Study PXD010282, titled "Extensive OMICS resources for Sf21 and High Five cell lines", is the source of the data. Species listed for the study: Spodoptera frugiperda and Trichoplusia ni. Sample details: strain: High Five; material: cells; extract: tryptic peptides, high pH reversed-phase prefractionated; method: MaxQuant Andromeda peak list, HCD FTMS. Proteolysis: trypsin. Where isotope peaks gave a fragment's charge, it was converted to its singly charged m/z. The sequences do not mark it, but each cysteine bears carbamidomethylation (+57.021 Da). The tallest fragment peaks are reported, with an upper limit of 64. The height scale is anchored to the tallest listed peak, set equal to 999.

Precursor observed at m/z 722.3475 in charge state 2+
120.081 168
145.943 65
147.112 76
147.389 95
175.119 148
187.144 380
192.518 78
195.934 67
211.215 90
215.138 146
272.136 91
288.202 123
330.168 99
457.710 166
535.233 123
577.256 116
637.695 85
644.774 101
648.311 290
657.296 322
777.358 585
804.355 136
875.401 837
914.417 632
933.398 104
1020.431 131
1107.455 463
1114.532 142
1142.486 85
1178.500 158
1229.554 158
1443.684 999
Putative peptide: TLDSLHELACER
Probability correct: 99%
Alternative assignments: n/a
Elemental formula: C59H98N18O22S
Theoretical neutral mass: 1442.6824 Da
Precursor error: -1.3 ppm
Bonds covered: 7 of 11
Annotated peaks:
120.081 168 ?
145.943 65 ?
147.112 76 ?
147.389 95 ?
175.119 148 y1
187.144 380 a2
192.518 78 ?
195.934 67 ?
211.215 90 ?
215.138 146 b2
272.136 91 ?
288.202 123 ?
330.168 99 b3
457.710 166 y7++
535.233 123 y4
577.256 116 ?
637.695 85 ?
644.774 101 ?
648.311 290 y5
657.296 322 ?
777.358 585 y6
804.355 136 ?
875.401 837 ?
914.417 632 y7
933.398 104 ?
1020.431 131 ?
1107.455 463 ?
1114.532 142 y9
1142.486 85 ?
1178.500 158 ?
1229.554 158 y10
1443.684 999 precursor